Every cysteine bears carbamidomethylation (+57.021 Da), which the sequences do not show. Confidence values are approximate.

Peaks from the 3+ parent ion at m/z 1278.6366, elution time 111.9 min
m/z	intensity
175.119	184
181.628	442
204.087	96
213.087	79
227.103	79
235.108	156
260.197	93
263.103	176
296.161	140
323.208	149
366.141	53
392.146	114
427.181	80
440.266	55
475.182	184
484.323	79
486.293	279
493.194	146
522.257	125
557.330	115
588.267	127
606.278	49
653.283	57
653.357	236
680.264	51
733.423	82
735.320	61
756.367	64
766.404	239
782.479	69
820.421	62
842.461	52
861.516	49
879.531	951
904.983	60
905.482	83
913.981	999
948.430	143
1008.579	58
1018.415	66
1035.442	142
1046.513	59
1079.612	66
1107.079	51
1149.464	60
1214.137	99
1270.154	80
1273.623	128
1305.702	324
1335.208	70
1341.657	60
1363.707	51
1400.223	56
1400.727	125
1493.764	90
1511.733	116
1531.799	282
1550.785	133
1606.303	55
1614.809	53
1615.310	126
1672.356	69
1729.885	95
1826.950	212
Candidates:
#1 DFETLENWMLQTLKEEPPTPEPEAEPPKAPELK (99%)
Mods: none; Elemental formula: C173H265N39O57S; Theoretical neutral mass: 3832.8757 Da; Backbone bonds with an ion: 19 of 32; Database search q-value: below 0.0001; Observed mass: 3832.888 Da; Residues whose order the peaks leave open: D1-F2, N7-W8, M9-Q11, T12-L13, K14-E16, P18-T19, P20-E21, P22-E23, P27-K28, P30-E31, L32-K33
Fragment annotation:
175.119	184	none
181.628	442	none
204.087	96	none
213.087	79	none
227.103	79	EP internal
235.108	156	a2
260.197	93	y2
263.103	176	b2
296.161	140	PPT internal
323.208	149	PPK internal
366.141	53	none
392.146	114	b3
427.181	80	EPEA internal
440.266	55	y8^2+
475.182	184	b4-18
484.323	79	none
486.293	279	y4
493.194	146	b4
522.257	125	PPTPE internal
557.330	115	y5
588.267	127	b5-18
606.278	49	b5
653.283	57	PEPEAE internal
653.357	236	y12^2+
680.264	51	none
733.423	82	none
735.320	61	b6
756.367	64	none
766.404	239	y14^2+
782.479	69	y7
820.421	62	none
842.461	52	none
861.516	49	y8-18
879.531	951	y8
904.983	60	y17-18^2+
905.482	83	y17-18^2+ isotope
913.981	999	y17^2+
948.430	143	none
1008.579	58	y9
1018.415	66	b8-17
1035.442	142	b8
1046.513	59	none
1079.612	66	y10
1107.079	51	y20^2+
1149.464	60	b9-17
1214.137	99	y22^2+
1270.154	80	none
1273.623	128	none
1305.702	324	y12
1335.208	70	none
1341.657	60	none
1363.707	51	none
1400.223	56	y25^2+
1400.727	125	y25^2+ isotope
1493.764	90	none
1511.733	116	none
1531.799	282	y14
1550.785	133	none
1606.303	55	y28-17^2+
1614.809	53	y28^2+
1615.310	126	y28^2+ isotope
1672.356	69	none
1729.885	95	y16
1826.950	212	y17

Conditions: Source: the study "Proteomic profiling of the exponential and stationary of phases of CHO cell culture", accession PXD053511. Biological source: Cricetulus griseus. Cells treated briefly with cycloheximide, pelleted, RIPA lysis with sonication, semi-automated SP3 tryptic digestion; nano-LC C18 (50 cm PepMap) 140 min gradient, Orbitrap Eclipse positive-mode DDA with HCD, Orbitrap MS2. Conditions of this sample: strain: CHO-K1GS (non-antibody producing); material: cell pellet; medium: CD FortiCHO with 4 mM L-glutamine; treatment: cycloheximide before harvest; dose: 100 µg/ml for 5 min; time: 96 h (exponential phase). The protein sample was treated with trypsin for digestion. The mass spectrometer used was Orbitrap Eclipse, with HCD as the fragmentation method.